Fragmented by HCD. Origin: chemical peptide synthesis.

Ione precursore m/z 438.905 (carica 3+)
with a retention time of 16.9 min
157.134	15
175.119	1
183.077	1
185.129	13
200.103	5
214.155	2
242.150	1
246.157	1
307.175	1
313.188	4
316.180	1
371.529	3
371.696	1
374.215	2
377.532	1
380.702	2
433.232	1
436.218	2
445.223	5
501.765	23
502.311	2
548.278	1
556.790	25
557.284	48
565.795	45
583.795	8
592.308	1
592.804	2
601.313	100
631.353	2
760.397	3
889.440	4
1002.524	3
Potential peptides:
  IAQLEEEKQAR: firm, 99%
PTMs: none
Share of listed intensity explained: 96%
Backbone bonds with an ion: 10 of 10
Observed mass: 1313.693 Da
Explained peaks: 601.313 -> y10++, 557.284 -> y9-NH3++, 565.795 -> y9++, 556.790 -> y9-H2O++, 501.765 -> y8++, 157.134 -> a2+, 185.129 -> b2+, 445.223 -> y7++, 200.103 -> internal AQ, 889.440 -> y7+, 313.188 -> b3+, 760.397 -> y6+, 1002.524 -> y8+, 502.311 -> y4+, 374.215 -> y3+, 436.218 -> y7-H2O++, 631.353 -> y5+, 592.804 -> y10-NH3++, 380.702 -> y6++, 214.155 -> internal QL-CO, 316.180 -> y5++, 371.696 -> y6-H2O++, 592.308 -> y10-H2O++, 307.175 -> y5-H2O++, 246.157 -> y2+, 242.150 -> internal QL, 377.532 -> y9+++, 433.232 -> p-NH3+++, 175.119 -> y1+